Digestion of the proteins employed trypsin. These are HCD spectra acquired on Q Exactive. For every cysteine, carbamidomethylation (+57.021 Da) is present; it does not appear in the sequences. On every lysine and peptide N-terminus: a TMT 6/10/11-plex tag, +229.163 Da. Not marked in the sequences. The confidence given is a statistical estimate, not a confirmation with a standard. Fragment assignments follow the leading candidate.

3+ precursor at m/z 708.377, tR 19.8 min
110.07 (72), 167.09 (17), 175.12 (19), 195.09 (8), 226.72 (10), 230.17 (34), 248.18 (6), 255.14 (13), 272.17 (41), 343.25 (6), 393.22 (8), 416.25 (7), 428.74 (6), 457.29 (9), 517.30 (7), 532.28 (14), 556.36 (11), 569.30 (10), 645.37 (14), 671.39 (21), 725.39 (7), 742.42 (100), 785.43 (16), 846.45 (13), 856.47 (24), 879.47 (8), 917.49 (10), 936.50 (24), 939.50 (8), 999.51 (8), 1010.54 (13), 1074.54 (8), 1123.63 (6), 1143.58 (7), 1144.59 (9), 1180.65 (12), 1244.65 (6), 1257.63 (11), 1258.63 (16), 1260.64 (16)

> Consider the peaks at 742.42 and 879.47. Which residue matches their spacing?
The step is 137.05; histidine (H) has residue mass 137.06 and matches it.

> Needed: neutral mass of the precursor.
From (m/z − 1.00728) × 3 we get 2122.109 Da.

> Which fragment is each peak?
175.12 = y1, 532.28 = y6, 645.37 = y7, 742.42 = y8, 879.47 = y9, 936.50 = y10, 343.25 = b1, 457.29 = b2, 556.36 = b3, 671.39 = b4, 785.43 = b6, 856.47 = b7, 1074.54 = b9, 1244.65 = b11, 725.39 = y8-NH3, 939.50 = b8-CH4SO, 1010.54 = b9-CH4SO, 1123.63 = b10-CH4SO, 1180.65 = b11-CH4SO, 167.09 = int GH-CO, 195.09 = int GH, 110.07 = imm(H), 230.17 = whole tag

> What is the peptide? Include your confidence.
INVN[Deamidated]GGAM[Oxidation]AIGHPLGATGAR
ID confidence: firm